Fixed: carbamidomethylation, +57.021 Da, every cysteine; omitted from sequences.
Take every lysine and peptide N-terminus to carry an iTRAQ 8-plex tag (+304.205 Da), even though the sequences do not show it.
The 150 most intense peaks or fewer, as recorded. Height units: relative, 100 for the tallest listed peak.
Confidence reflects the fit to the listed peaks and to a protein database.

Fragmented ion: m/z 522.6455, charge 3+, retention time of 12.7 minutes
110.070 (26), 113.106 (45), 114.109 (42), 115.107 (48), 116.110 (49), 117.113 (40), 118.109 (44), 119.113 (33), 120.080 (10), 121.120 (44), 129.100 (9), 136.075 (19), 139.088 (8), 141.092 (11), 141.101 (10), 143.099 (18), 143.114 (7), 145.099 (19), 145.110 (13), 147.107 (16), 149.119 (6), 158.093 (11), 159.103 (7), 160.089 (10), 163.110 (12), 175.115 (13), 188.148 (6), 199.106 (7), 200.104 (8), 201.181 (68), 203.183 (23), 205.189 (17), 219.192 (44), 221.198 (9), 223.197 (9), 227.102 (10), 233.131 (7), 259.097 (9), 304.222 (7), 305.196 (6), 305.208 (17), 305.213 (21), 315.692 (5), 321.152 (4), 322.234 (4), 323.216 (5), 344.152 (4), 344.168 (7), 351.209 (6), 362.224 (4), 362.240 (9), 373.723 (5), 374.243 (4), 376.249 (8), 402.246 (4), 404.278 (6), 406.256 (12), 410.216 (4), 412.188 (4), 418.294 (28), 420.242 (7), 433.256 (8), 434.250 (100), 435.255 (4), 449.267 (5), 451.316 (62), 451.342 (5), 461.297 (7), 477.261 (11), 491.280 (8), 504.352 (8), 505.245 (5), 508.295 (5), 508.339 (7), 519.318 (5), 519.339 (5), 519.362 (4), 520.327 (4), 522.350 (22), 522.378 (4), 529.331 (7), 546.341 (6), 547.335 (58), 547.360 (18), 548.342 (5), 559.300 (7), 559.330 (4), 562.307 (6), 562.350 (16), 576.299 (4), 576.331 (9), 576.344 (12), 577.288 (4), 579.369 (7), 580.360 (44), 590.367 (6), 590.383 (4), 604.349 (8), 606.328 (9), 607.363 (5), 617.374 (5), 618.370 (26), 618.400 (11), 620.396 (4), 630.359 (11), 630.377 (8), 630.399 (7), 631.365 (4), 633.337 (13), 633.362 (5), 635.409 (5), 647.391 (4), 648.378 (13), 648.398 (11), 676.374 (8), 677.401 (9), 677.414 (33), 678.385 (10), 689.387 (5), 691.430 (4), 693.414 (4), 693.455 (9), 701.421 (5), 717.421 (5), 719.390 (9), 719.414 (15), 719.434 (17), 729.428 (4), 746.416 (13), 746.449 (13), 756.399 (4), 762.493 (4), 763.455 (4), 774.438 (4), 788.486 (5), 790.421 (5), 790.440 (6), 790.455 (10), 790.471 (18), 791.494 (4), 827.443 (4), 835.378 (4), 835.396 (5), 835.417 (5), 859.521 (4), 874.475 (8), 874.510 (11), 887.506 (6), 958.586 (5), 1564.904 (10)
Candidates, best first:
* LETAAVPEK, probability 0.90
Share of listed intensity explained: 36% | Order not fixed by the main ion series: none
Assigned peaks: 451.316 y1; 547.335 b2; 116.110 reporter; 115.107 reporter; 113.106 reporter; 121.120 reporter; 580.360 y2; 118.109 reporter; 114.109 reporter; 117.113 reporter; 119.113 reporter; 677.414 y3; 418.294 b1; 305.213 cleaved tag; 562.350 y2-H2O; 719.414 b4; 648.378 b3; 790.455 b5; 630.377 b3-H2O; 529.331 b2-H2O; 548.342 b2 isotope; 519.339 a2; 701.421 b4-H2O; 691.430 a4; 620.396 a3

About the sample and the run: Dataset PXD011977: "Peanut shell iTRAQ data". Organism: Arachis hypogaea. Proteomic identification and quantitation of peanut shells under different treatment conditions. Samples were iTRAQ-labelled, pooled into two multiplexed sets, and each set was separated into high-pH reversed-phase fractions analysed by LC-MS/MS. Conditions of this sample: run type: fraction series; material: shell; extract: high-pH reversed-phase peptide fraction; itraq channels: mixed treatment conditions. Peptides were generated by digestion with trypsin. The peptides were measured on TripleTOF 5600.